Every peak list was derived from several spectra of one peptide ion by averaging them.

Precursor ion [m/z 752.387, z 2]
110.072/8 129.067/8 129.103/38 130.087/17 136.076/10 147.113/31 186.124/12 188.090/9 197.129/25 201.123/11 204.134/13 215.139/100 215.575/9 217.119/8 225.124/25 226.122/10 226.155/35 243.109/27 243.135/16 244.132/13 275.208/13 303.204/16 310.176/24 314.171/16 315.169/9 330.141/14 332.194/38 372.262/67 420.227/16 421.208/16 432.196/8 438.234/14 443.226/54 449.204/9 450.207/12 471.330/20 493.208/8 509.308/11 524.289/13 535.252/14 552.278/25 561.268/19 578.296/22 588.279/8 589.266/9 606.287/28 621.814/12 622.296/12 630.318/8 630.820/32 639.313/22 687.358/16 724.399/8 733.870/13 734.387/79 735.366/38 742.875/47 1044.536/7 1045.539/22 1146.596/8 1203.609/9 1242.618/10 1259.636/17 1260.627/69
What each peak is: 215.139 (a2), 372.262 (y3), 129.103 (y1-18), 147.113 (y1), 225.124 (b2-18), 471.330 (y4), 130.087 (y1-17), 243.135 (b2), 275.208 (y2)
Candidate: ELGGTCVNVGCVPKK (0.90)
Calculated mass: 1502.7585 Da
Share of listed intensity explained: 24%
Source protein: Glutathione reductase (gor, P06715)
Protein positions: 37-51
Residues whose order the peaks leave open: E1-L2, G3-C11

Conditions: Origin (species): Escherichia coli. The technique used to fragment the peptides was HCD.